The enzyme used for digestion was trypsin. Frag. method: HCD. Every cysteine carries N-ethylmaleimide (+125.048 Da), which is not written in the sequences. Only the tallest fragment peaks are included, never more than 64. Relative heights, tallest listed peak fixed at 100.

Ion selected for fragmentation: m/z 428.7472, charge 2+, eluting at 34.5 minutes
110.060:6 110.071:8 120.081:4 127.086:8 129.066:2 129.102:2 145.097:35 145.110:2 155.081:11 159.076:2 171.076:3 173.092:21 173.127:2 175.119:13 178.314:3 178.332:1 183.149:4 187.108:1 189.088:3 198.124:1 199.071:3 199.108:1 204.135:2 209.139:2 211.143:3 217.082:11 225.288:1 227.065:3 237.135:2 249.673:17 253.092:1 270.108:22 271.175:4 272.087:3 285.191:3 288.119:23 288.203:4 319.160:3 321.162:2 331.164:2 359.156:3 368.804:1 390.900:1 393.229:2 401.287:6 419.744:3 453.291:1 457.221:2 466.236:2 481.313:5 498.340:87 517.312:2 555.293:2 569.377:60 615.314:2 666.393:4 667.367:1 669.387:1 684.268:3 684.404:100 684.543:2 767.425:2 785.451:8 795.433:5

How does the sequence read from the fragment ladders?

Taking the precursor at m/z 428.7472 with its charge of 2+, we get a neutral mass of 855.480 Da.

y-ion series, C-terminus onward, starting at 19.018 (water plus a proton):
y1 175.119: +156.101 = R
y2 288.203: +113.084 = L/I
y3 401.287: +113.084 = L/I
y4 498.340: +97.053 = P
y5 569.377: +71.037 = A
y6 684.404: +115.027 = D
y7 785.451: +101.047 = T
From the end of the y ladder to the whole peptide (MH+): 71.04 = A

b series, read from the N-terminus, beginning at a proton (1.007):
b2 173.092: +172.085 = a gap consistent with A + T
b3 288.119: +115.027 = D
b4 359.156: +71.037 = A

The match is the peptide ATDAPILR. Its calculated mass is 855.481 Da. The mass differences alone cannot distinguish L from I.

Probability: 0.99
Peak identities: y1 (175.119), y2 (288.203), y3 (401.287), y4 (498.340), y4^2 (249.673), y5 (569.377), y5^2 (285.191), y6 (684.404), y7 (785.451), y7^2 (393.229), b2 (173.092), b3 (288.119), b4 (359.156), y2-NH3 (271.175), y4-NH3 (481.313), y6-H2O (666.393), b2-H2O (155.081), b3-H2O (270.108), a2 (145.097), a4 (331.164), prec-H2O^2 (419.744), int(PI-CO) (183.149), int(TD-CO) (189.088), int(TD-H2O) (199.071), int(PI) (211.143), int(TD) (217.082)